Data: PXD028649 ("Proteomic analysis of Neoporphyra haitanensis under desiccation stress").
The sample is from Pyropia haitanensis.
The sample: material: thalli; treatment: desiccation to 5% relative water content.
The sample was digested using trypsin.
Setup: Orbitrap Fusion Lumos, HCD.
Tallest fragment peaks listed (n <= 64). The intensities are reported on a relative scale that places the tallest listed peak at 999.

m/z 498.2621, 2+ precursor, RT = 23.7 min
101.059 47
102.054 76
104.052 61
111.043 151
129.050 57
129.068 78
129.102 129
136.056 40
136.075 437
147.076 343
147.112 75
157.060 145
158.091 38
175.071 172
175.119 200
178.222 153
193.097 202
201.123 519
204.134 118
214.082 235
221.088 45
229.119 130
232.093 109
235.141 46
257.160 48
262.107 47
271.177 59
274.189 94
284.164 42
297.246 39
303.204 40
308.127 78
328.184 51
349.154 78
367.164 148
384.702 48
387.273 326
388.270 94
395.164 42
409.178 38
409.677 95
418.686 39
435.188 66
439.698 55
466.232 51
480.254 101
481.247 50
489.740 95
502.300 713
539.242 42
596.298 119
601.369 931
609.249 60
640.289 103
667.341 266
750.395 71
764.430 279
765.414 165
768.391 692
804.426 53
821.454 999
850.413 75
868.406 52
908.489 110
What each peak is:
- y1 +R, 175.119
- y2 +V, 274.189
- y3 +I, 387.273
- y4 +D, 502.300
- y5 +V, 601.369
- y6 +Y, 764.430
- y7 +G, 821.454
- y8 +S, 908.489
- b2 +SS, 175.071
- b3 +G, 232.093
- b6 +YVD, 609.249
- y1-NH3, 158.091
- y2-NH3, 257.160
- y7-NH3, 804.426
- b2-H2O, 157.060
- b3-H2O, 214.082
- a2, 147.076
- int. DI-CO, 201.123
- int. DI, 229.119
- int. SGY, 308.127
- int. GYVD, 435.188
- immonium Y, 136.075
Hits:
1. SSGYVDIVR: very high, 99%
Calculated monoisotopic mass: 994.5084 Da | Error: +1.3 ppm | Intensity explained: 60% | Bond coverage: 8 of 8 | Protein match: Uncharacterized protein (I4F81_004951, A0ACC3BXW5) | Neutral mass: 994.510 Da